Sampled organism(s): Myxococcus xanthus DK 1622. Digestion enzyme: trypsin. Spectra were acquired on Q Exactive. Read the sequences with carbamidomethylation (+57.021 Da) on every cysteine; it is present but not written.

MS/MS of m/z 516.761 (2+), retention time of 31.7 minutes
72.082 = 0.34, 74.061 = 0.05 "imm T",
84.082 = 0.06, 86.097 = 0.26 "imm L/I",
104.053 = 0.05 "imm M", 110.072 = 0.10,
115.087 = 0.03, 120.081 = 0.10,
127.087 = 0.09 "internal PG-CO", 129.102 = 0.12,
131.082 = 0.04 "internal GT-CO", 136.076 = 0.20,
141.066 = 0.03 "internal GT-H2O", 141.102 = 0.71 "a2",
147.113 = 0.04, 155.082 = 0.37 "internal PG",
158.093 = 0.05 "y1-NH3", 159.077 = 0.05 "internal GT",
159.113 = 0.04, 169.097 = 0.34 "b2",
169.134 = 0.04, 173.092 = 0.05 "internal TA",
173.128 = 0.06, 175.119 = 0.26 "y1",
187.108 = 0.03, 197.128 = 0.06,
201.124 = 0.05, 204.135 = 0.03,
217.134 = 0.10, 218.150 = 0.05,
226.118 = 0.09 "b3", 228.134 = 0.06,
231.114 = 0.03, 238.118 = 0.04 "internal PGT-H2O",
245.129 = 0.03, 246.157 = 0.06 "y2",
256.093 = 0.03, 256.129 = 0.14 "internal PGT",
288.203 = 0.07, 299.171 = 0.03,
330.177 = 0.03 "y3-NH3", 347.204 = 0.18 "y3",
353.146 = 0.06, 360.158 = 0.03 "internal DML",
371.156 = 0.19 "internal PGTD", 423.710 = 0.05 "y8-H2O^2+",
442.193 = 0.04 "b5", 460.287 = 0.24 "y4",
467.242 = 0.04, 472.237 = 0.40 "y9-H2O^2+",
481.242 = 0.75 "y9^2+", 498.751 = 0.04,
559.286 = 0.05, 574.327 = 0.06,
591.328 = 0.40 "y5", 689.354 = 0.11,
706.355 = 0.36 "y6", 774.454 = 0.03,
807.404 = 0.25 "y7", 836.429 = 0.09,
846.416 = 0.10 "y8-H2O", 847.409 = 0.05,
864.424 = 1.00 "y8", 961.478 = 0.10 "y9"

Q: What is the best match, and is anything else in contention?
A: APGTDMLTAR
Confidence in the match: 99%

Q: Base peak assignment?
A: Peak at m/z 864.424, assigned y8: the last 8 residues (GTDMLTAR), charge 1+.

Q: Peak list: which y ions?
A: y1, y2, y3, y4, y5, y6, y7, y8 and y9.

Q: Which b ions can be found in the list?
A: b2, b3 and b5.

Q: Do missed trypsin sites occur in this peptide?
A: There are none.